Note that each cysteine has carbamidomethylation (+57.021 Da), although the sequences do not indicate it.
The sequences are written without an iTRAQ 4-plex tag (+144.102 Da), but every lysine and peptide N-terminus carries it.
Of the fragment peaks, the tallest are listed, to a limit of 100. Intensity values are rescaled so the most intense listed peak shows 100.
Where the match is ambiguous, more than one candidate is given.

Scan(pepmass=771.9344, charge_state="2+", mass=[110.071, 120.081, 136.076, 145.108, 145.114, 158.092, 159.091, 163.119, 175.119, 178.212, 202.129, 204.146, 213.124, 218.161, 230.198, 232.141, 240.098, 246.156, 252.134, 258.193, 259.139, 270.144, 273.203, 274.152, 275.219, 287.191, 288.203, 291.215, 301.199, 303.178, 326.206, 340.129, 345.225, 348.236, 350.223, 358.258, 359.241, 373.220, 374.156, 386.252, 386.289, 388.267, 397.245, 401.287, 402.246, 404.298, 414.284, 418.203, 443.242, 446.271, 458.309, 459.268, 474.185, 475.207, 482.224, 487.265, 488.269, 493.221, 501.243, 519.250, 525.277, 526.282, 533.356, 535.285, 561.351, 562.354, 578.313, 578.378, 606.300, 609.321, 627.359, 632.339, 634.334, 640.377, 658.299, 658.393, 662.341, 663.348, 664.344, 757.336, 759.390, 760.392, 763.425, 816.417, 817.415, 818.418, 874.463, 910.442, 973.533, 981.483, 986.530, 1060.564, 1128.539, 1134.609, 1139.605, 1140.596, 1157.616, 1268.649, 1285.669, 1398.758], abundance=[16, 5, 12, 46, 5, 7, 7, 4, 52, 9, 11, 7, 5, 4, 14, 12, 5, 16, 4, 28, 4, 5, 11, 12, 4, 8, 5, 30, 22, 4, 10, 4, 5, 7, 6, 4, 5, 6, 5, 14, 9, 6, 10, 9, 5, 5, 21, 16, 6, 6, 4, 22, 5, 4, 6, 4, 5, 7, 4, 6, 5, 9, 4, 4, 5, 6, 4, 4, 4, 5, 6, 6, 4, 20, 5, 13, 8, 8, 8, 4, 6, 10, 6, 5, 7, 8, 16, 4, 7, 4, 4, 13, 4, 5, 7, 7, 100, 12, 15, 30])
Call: LQPSVSEQELLR 99%
Modifications: only the fixed ones
Elemental formula: C64[13C]3H115N18[15N]O22
Calculated monoisotopic mass: 1541.8535 Da
Precursor error: +0.5 ppm
Intensity explained: 41%
Cleavages seen: 9 of 11
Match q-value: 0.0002
Protein: Peroxisomal ATPase PEX6 (Pex6, Q99LC9)
Location: 959-970
Taxon: Mus musculus
Observed mass: 1541.854 Da
Order not shown by the fragments: S6-E7, Q8-E9
Explained peaks: y10 at 1157.616, y1 at 175.119, tag ion at 145.108, b1 at 258.193, y5-H2O at 640.377, y7 at 874.463, y11 at 1285.669, a1 at 230.198, b2 at 386.252, y5 at 658.393, y9 at 1060.564, y11-NH3 at 1268.649, y3 at 401.287, y10-NH3 at 1140.596, y1-NH3 at 158.092, y10-H2O at 1139.605, y8 at 973.533, prec-NH3^2+ at 763.425, y2 at 288.203, SEQE internal at 474.185, a2 at 358.258, y8^2+ at 487.265, y11-H2O^2+ at 634.334

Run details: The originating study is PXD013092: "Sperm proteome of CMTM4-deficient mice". Origin (species): Mus musculus. Sample details: material: sperm; itraq mix: Cmtm4 knockout and wild type. Peptides were produced with trypsin as the protease. Recorded on Q Exactive.